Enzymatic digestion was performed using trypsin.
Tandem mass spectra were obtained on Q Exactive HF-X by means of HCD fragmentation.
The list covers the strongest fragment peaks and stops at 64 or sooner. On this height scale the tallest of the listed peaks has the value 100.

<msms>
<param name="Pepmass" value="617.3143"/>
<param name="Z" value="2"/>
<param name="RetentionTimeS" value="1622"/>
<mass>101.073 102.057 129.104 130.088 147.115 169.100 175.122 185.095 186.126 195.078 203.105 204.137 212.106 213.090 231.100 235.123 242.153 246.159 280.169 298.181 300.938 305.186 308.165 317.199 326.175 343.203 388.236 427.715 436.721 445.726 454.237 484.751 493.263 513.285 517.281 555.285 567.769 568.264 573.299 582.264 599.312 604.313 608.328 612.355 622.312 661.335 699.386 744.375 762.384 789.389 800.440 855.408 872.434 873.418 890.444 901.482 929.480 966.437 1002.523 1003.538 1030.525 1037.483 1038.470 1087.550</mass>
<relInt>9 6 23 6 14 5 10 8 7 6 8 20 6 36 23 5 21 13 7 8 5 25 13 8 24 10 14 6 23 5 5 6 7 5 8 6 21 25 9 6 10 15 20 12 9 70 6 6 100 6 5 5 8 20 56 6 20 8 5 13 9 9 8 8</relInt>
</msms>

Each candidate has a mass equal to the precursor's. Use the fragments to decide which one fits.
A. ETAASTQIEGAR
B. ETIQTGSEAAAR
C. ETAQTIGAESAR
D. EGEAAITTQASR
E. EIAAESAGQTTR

It's B: ETIQTGSEAAAR. Tally of matched b and y ions: 3 for A, 12 for B, 3 for C, 1 for D and 1 for E.

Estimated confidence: 99%
Explained peaks: {"imm(Q)": 101.073, "a(1)": 102.057, "y(1)": 175.122, "a(2)": 203.105, "b(2)-H2O": 213.090, "b(2)": 231.100, "int IQ": 242.153, "y(2)": 246.159, "y(3)": 317.199, "b(3)-H2O": 326.175, "int TIQ": 343.203, "y(4)": 388.236, "y(9)-H2O++": 436.721, "y(9)++": 445.726, "b(4)-H2O": 454.237, "y(10)-H2O++": 493.263, "y(5)": 517.281, "b(5)-H2O": 555.285, "b(5)": 573.299, "y(6)": 604.313, "y(7)": 661.335, "y(8)-H2O": 744.375, "y(8)": 762.384, "y(9)-H2O": 872.434, "y(9)-NH3": 873.418, "y(9)": 890.444, "y(10)": 1003.538, "y(11)-NH3": 1087.550}